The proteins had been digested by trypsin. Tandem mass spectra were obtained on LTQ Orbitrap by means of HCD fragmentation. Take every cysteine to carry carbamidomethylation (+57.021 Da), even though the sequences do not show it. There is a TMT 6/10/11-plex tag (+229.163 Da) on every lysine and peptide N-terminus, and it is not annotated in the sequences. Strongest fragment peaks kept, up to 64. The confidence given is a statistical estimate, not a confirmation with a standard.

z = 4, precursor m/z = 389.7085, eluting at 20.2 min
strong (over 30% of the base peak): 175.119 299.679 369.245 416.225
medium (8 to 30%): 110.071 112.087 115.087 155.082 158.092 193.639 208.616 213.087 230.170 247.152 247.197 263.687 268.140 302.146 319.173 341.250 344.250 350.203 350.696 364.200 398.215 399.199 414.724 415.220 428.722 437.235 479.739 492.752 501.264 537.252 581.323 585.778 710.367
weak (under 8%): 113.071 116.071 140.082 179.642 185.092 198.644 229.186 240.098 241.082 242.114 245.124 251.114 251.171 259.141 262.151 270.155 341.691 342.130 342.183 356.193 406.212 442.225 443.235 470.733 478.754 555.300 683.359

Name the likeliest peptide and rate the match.
RPDEEQRPGSR (firm, 99%)

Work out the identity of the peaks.
112.087 [immonium R-NH3], 155.082 [int(PG)], 158.092 [y1-NH3], 175.119 [y1], 185.092 [int(PD-CO)], 193.639 [b1^2], 208.616 [y4^2], 213.087 [int(PD)], 230.170 [whole tag], 242.114 [int(PGS)], 245.124 [y2-NH3], 262.151 [y2], 299.679 [b3^2], 302.146 [y3-NH3], 319.173 [y3], 341.691 [y6-H2O^2], 342.130 [int(PDE)], 342.183 [y6-NH3^2], 350.696 [y6^2], 364.200 [b4^2], 398.215 [y4-H2O], 399.199 [y4-NH3], 406.212 [y7-H2O^2], 415.220 [y7^2], 416.225 [y4], 428.722 [b5^2], 470.733 [y8-H2O^2], 479.739 [y8^2], 492.752 [b6^2], 537.252 [y9^2], 555.300 [y5-NH3], 581.323 [b3-NH3], 585.778 [y10^2], 683.359 [y6-NH3], 710.367 [b4-NH3]